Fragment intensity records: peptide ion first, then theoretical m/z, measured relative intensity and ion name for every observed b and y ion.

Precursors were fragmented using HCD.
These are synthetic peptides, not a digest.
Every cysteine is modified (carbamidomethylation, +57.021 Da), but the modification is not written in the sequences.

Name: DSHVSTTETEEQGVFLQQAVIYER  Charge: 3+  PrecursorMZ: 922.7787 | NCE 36
mz=175.119 y=716 annotation=y1
mz=304.162 y=168 annotation=y2
mz=340.125 y=638 annotation=b3
mz=439.194 y=523 annotation=b4
mz=467.225 y=661 annotation=y3
mz=526.226 y=183 annotation=b5
mz=580.309 y=761 annotation=y4
mz=627.273 y=111 annotation=b6
mz=679.377 y=331 annotation=y5
mz=701.292 y=405 annotation=b13(2+)
mz=728.321 y=150 annotation=b7
mz=750.414 y=684 annotation=y6
mz=857.364 y=325 annotation=b8
mz=878.473 y=871 annotation=y7
mz=958.411 y=106 annotation=b9
mz=1006.532 y=811 annotation=y8
mz=1087.454 y=169 annotation=b10
mz=1119.616 y=673 annotation=y9
mz=1216.496 y=109 annotation=b11
mz=1266.684 y=999 annotation=y10
mz=1401.576 y=170 annotation=b13
mz=1422.774 y=331 annotation=y12

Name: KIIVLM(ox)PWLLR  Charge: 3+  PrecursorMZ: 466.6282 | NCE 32
mz=175.119 y=161 annotation=y1
mz=242.186 y=33 annotation=b2
mz=288.203 y=57 annotation=y2
mz=342.713 y=145 annotation=y5(2+)
mz=355.270 y=60 annotation=b3
mz=357.733 y=24 annotation=b6(2+)
mz=401.287 y=257 annotation=y3
mz=416.231 y=16 annotation=y6(2+)
mz=454.339 y=219 annotation=b4
mz=567.423 y=476 annotation=b5
mz=587.366 y=166 annotation=y4
mz=684.419 y=999 annotation=y5
mz=714.458 y=41 annotation=b6

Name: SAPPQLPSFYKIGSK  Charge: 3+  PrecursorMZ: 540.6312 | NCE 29
mz=147.113 y=127 annotation=y1
mz=159.076 y=177 annotation=b2
mz=234.145 y=45 annotation=y2
mz=256.129 y=19 annotation=b3
mz=291.166 y=102 annotation=y3
mz=348.208 y=77 annotation=y6(2+)
mz=404.250 y=142 annotation=y4
mz=421.742 y=55 annotation=y7(2+)
mz=513.785 y=107 annotation=y9(2+)
mz=532.345 y=137 annotation=y5
mz=570.327 y=48 annotation=y10(2+)
mz=634.356 y=62 annotation=y11(2+)
mz=682.882 y=614 annotation=y12(2+)
mz=695.409 y=190 annotation=y6
mz=731.409 y=999 annotation=y13(2+)
mz=842.477 y=55 annotation=y7
mz=929.509 y=79 annotation=y8
mz=1026.562 y=381 annotation=y9
mz=1139.646 y=108 annotation=y10

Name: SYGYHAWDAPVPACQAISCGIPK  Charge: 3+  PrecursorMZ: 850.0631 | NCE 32
mz=147.113 y=167 annotation=y1
mz=244.166 y=999 annotation=y2
mz=567.276 y=69 annotation=y10(2+)
mz=574.302 y=88 annotation=y5
mz=574.743 y=179 annotation=b10(2+)
mz=608.246 y=122 annotation=b5
mz=651.321 y=366 annotation=y12(2+)
mz=661.334 y=292 annotation=y6
mz=679.283 y=228 annotation=b6
mz=774.418 y=256 annotation=y7
mz=842.413 y=142 annotation=y16(2+)
mz=845.455 y=251 annotation=y8
mz=865.363 y=139 annotation=b7
mz=973.514 y=113 annotation=y9
mz=980.390 y=234 annotation=b8
mz=1051.427 y=582 annotation=b9
mz=1133.544 y=161 annotation=y10
mz=1148.480 y=104 annotation=b10
mz=1204.581 y=81 annotation=y11
mz=1247.548 y=369 annotation=b11
mz=1301.634 y=375 annotation=y12

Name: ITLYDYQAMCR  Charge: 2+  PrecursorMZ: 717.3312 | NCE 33
mz=175.119 y=289 annotation=y1
mz=215.139 y=556 annotation=b2
mz=335.150 y=110 annotation=y2
mz=466.190 y=157 annotation=y3
mz=537.227 y=345 annotation=y4
mz=665.286 y=325 annotation=y5
mz=828.349 y=734 annotation=y6
mz=943.376 y=980 annotation=y7
mz=1106.439 y=999 annotation=y8
mz=1219.523 y=650 annotation=y9
mz=1320.571 y=236 annotation=y10

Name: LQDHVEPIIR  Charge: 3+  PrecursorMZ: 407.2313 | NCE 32
mz=175.119 y=236 annotation=y1
mz=242.150 y=31 annotation=b2
mz=247.622 y=22 annotation=b4(2+)
mz=249.674 y=106 annotation=y4(2+)
mz=288.203 y=149 annotation=y2
mz=297.156 y=3 annotation=b5(2+)
mz=357.177 y=15 annotation=b3
mz=361.677 y=10 annotation=b6(2+)
mz=401.287 y=125 annotation=y3
mz=432.259 y=210 annotation=y7(2+)
mz=489.772 y=74 annotation=y8(2+)
mz=494.236 y=144 annotation=b4
mz=498.340 y=999 annotation=y4
mz=553.801 y=26 annotation=y9(2+)
mz=593.304 y=30 annotation=b5
mz=627.382 y=469 annotation=y5
mz=722.347 y=25 annotation=b6
mz=726.451 y=388 annotation=y6
mz=819.400 y=5 annotation=b7
mz=863.510 y=87 annotation=y7
mz=978.537 y=4 annotation=y8

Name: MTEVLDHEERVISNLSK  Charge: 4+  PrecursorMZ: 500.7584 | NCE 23
mz=147.113 y=16 annotation=y1
mz=233.095 y=73 annotation=b2
mz=234.145 y=6 annotation=y2
mz=362.138 y=7 annotation=b3
mz=437.905 y=22 annotation=y11(3+)
mz=461.206 y=3 annotation=b4
mz=476.248 y=12 annotation=y12(3+)
mz=513.942 y=36 annotation=y13(3+)
mz=523.304 y=26 annotation=y9(2+)
mz=546.965 y=97 annotation=y14(3+)
mz=548.304 y=7 annotation=y5
mz=587.825 y=16 annotation=y10(2+)
mz=589.979 y=413 annotation=y15(3+)
mz=618.640 y=8 annotation=b16(3+)
mz=623.662 y=999 annotation=y16(3+)
mz=656.354 y=29 annotation=y11(2+)
mz=713.868 y=41 annotation=y12(2+)
mz=770.410 y=68 annotation=y13(2+)
mz=819.944 y=57 annotation=y14(2+)
mz=883.941 y=6 annotation=b15(2+)

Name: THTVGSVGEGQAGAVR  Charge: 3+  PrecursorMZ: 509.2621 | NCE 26
mz=175.119 y=89 annotation=y1
mz=237.145 y=30 annotation=y5(2+)
mz=239.114 y=125 annotation=b2
mz=274.187 y=76 annotation=y2
mz=301.174 y=19 annotation=y6(2+)
mz=329.685 y=50 annotation=y7(2+)
mz=340.162 y=67 annotation=b3
mz=341.680 y=32 annotation=b7(2+)
mz=345.224 y=77 annotation=y3
mz=370.190 y=70 annotation=b8(2+)
mz=402.246 y=918 annotation=y4
mz=422.717 y=13 annotation=y9(2+)
mz=434.712 y=86 annotation=b9(2+)
mz=439.230 y=55 annotation=b4
mz=463.222 y=67 annotation=b10(2+)
mz=473.283 y=999 annotation=y5
mz=496.251 y=62 annotation=b5
mz=527.252 y=41 annotation=b11(2+)
mz=562.770 y=51 annotation=b12(2+)
mz=583.283 y=290 annotation=b6
mz=601.342 y=225 annotation=y6
mz=658.363 y=571 annotation=y7
mz=682.352 y=249 annotation=b7
mz=739.373 y=341 annotation=b8
mz=787.406 y=85 annotation=y8
mz=844.427 y=238 annotation=y9
mz=868.416 y=229 annotation=b9
mz=925.437 y=77 annotation=b10
mz=1053.496 y=35 annotation=b11

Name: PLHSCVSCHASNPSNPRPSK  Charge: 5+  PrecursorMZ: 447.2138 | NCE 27
mz=147.113 y=143 annotation=y1
mz=174.605 y=130 annotation=b3(2+)
mz=292.679 y=95 annotation=y5(2+)
mz=294.831 y=156 annotation=y8(3+)
mz=298.136 y=240 annotation=b5(2+)
mz=331.198 y=89 annotation=y3
mz=347.671 y=74 annotation=b6(2+)
mz=348.203 y=241 annotation=b3
mz=360.157 y=445 annotation=b9(3+)
mz=383.836 y=292 annotation=b10(3+)
mz=412.846 y=77 annotation=b11(3+)
mz=441.743 y=999 annotation=y8(2+)
mz=450.861 y=402 annotation=b12(3+)
mz=484.565 y=98 annotation=y13(3+)
mz=498.765 y=149 annotation=y9(2+)
mz=513.576 y=352 annotation=y14(3+)
mz=539.732 y=99 annotation=b9(2+)
mz=542.281 y=471 annotation=y10(2+)
mz=546.599 y=201 annotation=y15(3+)
mz=577.799 y=295 annotation=y11(2+)
mz=584.352 y=660 annotation=y5
mz=595.266 y=178 annotation=b5
mz=618.766 y=160 annotation=b11(2+)
mz=628.953 y=151 annotation=y17(3+)
mz=646.329 y=70 annotation=y12(2+)
mz=675.788 y=367 annotation=b12(2+)
mz=698.394 y=389 annotation=y6
mz=785.426 y=129 annotation=y7
mz=882.479 y=285 annotation=y8

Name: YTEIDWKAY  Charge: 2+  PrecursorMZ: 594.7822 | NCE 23
mz=182.081 y=299 annotation=y1
mz=253.118 y=182 annotation=y2
mz=265.118 y=658 annotation=b2
mz=341.663 y=12 annotation=y5(2+)
mz=381.213 y=196 annotation=y3
mz=394.161 y=330 annotation=b3
mz=398.205 y=9 annotation=y6(2+)
mz=462.727 y=37 annotation=y7(2+)
mz=468.727 y=19 annotation=b7(2+)
mz=504.245 y=111 annotation=b8(2+)
mz=507.245 y=124 annotation=b4
mz=513.251 y=105 annotation=y8(2+)
mz=567.293 y=299 annotation=y4
mz=622.272 y=114 annotation=b5
mz=682.320 y=603 annotation=y5
mz=795.404 y=527 annotation=y6
mz=808.351 y=88 annotation=b6
mz=924.446 y=999 annotation=y7
mz=936.446 y=79 annotation=b7
mz=1007.483 y=229 annotation=b8
mz=1025.494 y=335 annotation=y8

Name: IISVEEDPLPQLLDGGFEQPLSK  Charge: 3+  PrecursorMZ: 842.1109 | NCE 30
mz=147.113 y=103 annotation=y1
mz=227.175 y=317 annotation=b2
mz=234.145 y=254 annotation=y2
mz=314.207 y=124 annotation=b3
mz=413.276 y=43 annotation=b4
mz=444.282 y=999 annotation=y4
mz=542.318 y=75 annotation=b5
mz=572.340 y=143 annotation=y5
mz=595.806 y=27 annotation=y11(2+)
mz=652.348 y=30 annotation=y12(2+)
mz=671.361 y=77 annotation=b6
mz=701.383 y=222 annotation=y6
mz=764.904 y=612 annotation=y14(2+)
mz=786.388 y=313 annotation=b7
mz=848.451 y=144 annotation=y7
mz=883.441 y=213 annotation=b8
mz=905.473 y=240 annotation=y8
mz=927.486 y=34 annotation=y17(2+)
mz=962.494 y=538 annotation=y9
mz=996.525 y=564 annotation=b9
mz=1077.521 y=814 annotation=y10
mz=1190.605 y=364 annotation=y11
mz=1221.636 y=174 annotation=b11
mz=1303.689 y=170 annotation=y12
mz=1334.720 y=63 annotation=b12
mz=1528.801 y=152 annotation=y14

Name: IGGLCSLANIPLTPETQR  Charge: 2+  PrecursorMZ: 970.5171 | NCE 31
mz=171.113 y=19 annotation=b2
mz=175.119 y=42 annotation=y1
mz=228.134 y=53 annotation=b3
mz=303.178 y=25 annotation=y2
mz=341.218 y=37 annotation=b4
mz=404.225 y=39 annotation=y3
mz=501.249 y=30 annotation=b5
mz=533.268 y=14 annotation=y4
mz=588.281 y=31 annotation=b6
mz=630.321 y=288 annotation=y5
mz=701.365 y=33 annotation=b7
mz=731.368 y=81 annotation=y6
mz=772.402 y=44 annotation=b8
mz=886.445 y=89 annotation=b9
mz=941.505 y=999 annotation=y8
mz=999.529 y=118 annotation=b10
mz=1054.589 y=108 annotation=y9
mz=1096.582 y=14 annotation=b11
mz=1168.632 y=153 annotation=y10
mz=1239.669 y=183 annotation=y11
mz=1352.753 y=48 annotation=y12
mz=1439.785 y=55 annotation=y13
mz=1599.816 y=20 annotation=y14

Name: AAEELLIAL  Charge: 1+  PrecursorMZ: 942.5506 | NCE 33
mz=132.102 y=8 annotation=y1
mz=143.081 y=137 annotation=b2
mz=203.139 y=49 annotation=y2
mz=272.124 y=231 annotation=b3
mz=316.223 y=16 annotation=y3
mz=401.167 y=568 annotation=b4
mz=429.307 y=7 annotation=y4
mz=514.251 y=999 annotation=b5
mz=627.335 y=599 annotation=b6
mz=740.419 y=57 annotation=b7
mz=811.456 y=19 annotation=b8

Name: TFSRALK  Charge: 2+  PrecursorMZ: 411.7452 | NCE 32
mz=147.113 y=999 annotation=y1
mz=244.171 y=45 annotation=y4(2+)
mz=260.197 y=173 annotation=y2
mz=563.294 y=553 annotation=b5
mz=676.378 y=156 annotation=b6